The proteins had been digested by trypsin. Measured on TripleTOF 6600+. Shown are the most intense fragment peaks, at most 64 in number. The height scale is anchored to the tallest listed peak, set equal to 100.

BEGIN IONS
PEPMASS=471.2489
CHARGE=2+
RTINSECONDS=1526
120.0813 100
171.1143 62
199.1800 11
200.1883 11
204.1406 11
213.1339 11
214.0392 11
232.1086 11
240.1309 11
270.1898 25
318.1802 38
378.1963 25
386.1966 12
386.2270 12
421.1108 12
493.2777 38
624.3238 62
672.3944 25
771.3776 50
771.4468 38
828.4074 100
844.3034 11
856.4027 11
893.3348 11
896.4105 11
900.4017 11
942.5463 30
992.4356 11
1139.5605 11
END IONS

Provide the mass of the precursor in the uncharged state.
Evaluating 2 × (m/z − 1.00728) gives 940.483 Da.

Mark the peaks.
mz,ion
493.2777,y5
624.3238,y6 +M
771.3776,y7 +F
386.1966,y7++
828.4074,y8 +G
171.1143,b2 +LG
318.1802,b3 +F
120.0813,immonium F

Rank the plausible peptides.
{"LGFMGAFAK": "confident"}